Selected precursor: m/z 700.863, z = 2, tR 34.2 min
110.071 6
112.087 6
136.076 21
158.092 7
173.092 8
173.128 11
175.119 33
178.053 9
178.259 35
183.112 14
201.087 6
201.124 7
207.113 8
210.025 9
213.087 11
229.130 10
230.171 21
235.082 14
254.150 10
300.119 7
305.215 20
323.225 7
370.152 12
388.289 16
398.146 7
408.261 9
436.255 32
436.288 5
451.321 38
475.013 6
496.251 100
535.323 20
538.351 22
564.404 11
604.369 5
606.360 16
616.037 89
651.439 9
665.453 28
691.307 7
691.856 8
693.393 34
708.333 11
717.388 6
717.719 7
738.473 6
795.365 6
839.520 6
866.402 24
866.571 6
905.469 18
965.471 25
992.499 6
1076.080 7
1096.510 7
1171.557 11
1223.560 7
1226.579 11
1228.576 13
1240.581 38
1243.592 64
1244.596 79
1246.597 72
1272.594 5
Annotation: y1 +R at 175.119 | y4 +SYA at 496.251 | y6 +PD at 708.333 | y7 +S at 795.365 | y8 +A at 866.402 | y9 +V at 965.471 | b1 +[TMTpro]-M at 436.255 | b2 +V at 535.323 | b3 +A at 606.360 | b4 +S at 693.393 | b6 +PD at 905.469 | b7 +S at 992.499 | y1-NH3 at 158.092 | y2-NH3 at 229.130 | y6-NH3 at 691.307 | a1 at 408.261 | precursor-H2O²⁺ at 691.856 | internal SPD at 300.119 | immonium R-NH3 at 112.087 | immonium Y at 136.076 | tag ion at 305.215
Leading candidate: [TMTpro]-MVASPDSYAR, probability 99%
Mods: a TMTpro tag on the N-terminus; Molecular formula: C54[13C]7H98N14[15N]2O19S; Cleavages seen: 7 of 9; Protein: Alpha-sarcoglycan (Sgca, P82350); Protein's organism: Mus musculus

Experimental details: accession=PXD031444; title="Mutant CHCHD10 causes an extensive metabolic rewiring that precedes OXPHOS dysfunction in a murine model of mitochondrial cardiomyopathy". The sample was obtained from Mus musculus. Sample conditions: material: heart. Peptides were generated by digestion with trypsin. Measured on Orbitrap Fusion Lumos (HCD).